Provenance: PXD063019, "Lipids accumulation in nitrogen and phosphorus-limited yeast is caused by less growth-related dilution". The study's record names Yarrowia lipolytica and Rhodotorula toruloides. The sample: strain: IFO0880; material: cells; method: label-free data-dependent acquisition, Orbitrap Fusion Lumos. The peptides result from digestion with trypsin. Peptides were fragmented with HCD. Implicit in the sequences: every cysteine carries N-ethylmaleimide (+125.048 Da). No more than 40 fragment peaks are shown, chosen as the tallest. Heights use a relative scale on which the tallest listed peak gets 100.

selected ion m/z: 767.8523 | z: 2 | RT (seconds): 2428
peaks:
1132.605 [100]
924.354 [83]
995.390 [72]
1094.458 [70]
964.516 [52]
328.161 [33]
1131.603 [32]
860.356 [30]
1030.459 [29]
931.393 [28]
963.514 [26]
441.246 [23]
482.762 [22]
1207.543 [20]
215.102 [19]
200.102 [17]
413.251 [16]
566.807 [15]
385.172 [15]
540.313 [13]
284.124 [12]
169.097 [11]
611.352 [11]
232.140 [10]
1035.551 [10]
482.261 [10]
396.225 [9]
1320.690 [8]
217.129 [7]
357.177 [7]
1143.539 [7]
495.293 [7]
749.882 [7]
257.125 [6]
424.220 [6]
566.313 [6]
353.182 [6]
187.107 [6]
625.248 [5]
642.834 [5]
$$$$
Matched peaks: 232.14 = y2 +GR | 625.25 = y5 +MM(+15.99)D | 924.35 = y8 +PSD | 995.39 = y9 +A | 1094.46 = y10 +V | 1207.54 = y11 +I | 200.10 = b3 +AGA | 328.16 = b4 +Q | 441.25 = b5 +I | 540.31 = b6 +V | 611.35 = b7 +A | 860.36 = y8-CH4SO | 931.39 = y9-CH4SO | 1030.46 = y10-CH4SO | 1143.54 = y11-CH4SO | 424.22 = b5-NH3 | 413.25 = a5 | 169.10 = int(AP) | 257.13 = int(GAQ)
Proposed peptide: AGAQIVAPSDMM(+15.99)DGR
Match confidence: tentative, 55%
Competing matches: AGAQIVAPSDM(+15.99)MDGR - tentative, 45%